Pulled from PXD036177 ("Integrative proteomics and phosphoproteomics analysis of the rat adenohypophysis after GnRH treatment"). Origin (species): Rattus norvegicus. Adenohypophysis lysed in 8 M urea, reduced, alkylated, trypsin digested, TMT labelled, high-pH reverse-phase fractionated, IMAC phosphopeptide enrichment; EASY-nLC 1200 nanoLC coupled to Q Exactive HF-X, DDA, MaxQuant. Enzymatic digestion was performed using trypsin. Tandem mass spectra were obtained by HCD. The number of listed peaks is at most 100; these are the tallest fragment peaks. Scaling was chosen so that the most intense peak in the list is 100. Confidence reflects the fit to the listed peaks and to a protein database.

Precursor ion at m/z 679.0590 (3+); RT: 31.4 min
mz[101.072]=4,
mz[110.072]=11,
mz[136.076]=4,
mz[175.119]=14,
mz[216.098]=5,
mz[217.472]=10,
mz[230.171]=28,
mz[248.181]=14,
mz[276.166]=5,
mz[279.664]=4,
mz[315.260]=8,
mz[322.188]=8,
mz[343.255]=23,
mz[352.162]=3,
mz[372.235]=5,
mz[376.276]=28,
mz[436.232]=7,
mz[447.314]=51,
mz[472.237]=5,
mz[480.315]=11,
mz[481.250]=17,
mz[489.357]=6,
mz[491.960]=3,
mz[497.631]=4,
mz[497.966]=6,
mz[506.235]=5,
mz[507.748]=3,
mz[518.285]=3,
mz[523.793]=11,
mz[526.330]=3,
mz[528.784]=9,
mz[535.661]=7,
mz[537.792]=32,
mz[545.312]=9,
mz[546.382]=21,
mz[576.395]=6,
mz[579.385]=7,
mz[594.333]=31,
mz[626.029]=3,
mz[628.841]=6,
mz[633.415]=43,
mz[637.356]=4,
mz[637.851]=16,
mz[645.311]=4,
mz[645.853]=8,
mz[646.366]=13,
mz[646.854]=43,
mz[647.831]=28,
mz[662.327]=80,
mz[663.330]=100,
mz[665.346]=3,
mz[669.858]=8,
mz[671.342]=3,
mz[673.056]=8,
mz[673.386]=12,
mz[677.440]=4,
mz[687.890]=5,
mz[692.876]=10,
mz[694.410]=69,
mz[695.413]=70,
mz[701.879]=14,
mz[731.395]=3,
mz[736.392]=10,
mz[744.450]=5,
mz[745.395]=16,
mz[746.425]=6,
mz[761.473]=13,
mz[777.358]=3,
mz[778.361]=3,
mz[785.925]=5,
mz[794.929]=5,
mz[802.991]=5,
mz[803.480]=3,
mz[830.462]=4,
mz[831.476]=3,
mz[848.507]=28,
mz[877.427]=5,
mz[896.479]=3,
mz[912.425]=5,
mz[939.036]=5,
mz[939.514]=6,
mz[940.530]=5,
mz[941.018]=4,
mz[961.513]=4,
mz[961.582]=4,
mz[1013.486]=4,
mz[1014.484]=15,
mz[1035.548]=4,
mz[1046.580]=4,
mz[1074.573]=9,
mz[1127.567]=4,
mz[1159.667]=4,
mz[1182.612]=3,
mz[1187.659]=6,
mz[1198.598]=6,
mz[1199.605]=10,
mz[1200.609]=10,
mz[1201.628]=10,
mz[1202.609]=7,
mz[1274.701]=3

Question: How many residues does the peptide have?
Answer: 15 residues in total.

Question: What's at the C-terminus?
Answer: The residue is lysine (K).

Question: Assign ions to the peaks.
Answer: 101.072: immonium Q, 230.171: whole tag, 279.664: b3 2+, 372.235: y5-H2O 2+, 376.276: y1, 447.314: y2, 481.250: b7 2+, 528.784: b8-H2O 2+, 537.792: b8 2+, 546.382: y3, 594.333: b9 2+, 628.841: b10-H2O 2+, 633.415: y4, 637.851: b10 2+, 673.056: prec-H2O 3+, 673.386: prec-NH3 3+, 692.876: b11-H2O 2+, 701.879: b11 2+, 736.392: b12-H2O 2+, 744.450: y5-NH3, 745.395: b12 2+, 761.473: y5, 785.925: b13-H2O 2+, 794.929: b13 2+, 831.476: y6-NH3, 848.507: y6, 961.582: y7, 1046.580: a8, 1074.573: b8, 1159.667: a9, 1187.659: b9, 1274.701: b10

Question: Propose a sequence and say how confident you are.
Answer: [TMT6plex]-RGN[Deamidated]NTTSLLSQSVAK[TMT6plex]
Conf.: 85%
Other candidates: [TMT6plex]-RGNN[Deamidated]TTSLLSQSVAK[TMT6plex], 10%
The doubt is over which residue is modified.

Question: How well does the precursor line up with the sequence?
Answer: Calc. m/z 679.0564, error +3.8 ppm.

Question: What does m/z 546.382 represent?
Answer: mz=546.382; ion=y3; description=the last 3 residues (VAK), charge 1+

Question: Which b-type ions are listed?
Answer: b3, b7, b8, b9, b10, b11, b12 and b13.